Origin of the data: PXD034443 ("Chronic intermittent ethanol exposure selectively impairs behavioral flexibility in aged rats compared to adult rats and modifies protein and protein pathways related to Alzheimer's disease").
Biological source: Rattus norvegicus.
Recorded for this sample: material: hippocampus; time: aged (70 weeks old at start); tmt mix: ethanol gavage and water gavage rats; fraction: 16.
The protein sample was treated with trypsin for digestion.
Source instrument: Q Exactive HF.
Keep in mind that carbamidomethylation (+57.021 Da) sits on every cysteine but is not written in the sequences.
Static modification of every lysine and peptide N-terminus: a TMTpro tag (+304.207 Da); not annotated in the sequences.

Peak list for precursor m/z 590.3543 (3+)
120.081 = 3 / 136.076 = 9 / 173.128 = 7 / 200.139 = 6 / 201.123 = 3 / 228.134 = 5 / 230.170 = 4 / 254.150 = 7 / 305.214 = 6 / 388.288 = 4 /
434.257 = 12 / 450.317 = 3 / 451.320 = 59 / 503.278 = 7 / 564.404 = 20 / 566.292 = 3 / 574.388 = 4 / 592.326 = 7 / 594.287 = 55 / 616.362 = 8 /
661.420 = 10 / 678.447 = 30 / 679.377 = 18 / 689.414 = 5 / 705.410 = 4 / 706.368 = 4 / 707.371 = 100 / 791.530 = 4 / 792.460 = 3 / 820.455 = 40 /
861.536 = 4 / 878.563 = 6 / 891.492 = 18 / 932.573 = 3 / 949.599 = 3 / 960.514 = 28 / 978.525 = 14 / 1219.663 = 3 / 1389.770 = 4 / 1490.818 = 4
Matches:
1. ECILASLNIK (confidence 99%)
PTMs: only the fixed ones
Chemical formula: C66[13C]14H139N15[15N]4O22S
Monoisotopic mass: 1768.0414 Da
Error: -0.2 ppm
Share of listed intensity explained: 86%
Cleavages seen: 9 of 9
From protein: Calcium-activated potassium channel subunit alpha-1 (Kcnma1, Q62976)
Assignments: 707.37 -> b3, 451.32 -> y1, 594.29 -> b2, 820.46 -> b4, 678.45 -> y3, 960.51 -> b6-H2O, 564.40 -> y2, 891.49 -> b5, 679.38 -> a3, 978.53 -> b6, 434.26 -> b1, 661.42 -> y3-NH3, 173.13 -> int. SL-CO, 200.14 -> int. LN-CO, 878.56 -> y5, 305.21 -> intact tag, 228.13 -> int. LN, 791.53 -> y4, 861.54 -> y5-NH3, 566.29 -> a2, 201.12 -> int. SL, 932.57 -> y6-NH3, 949.60 -> y6, 792.46 -> a4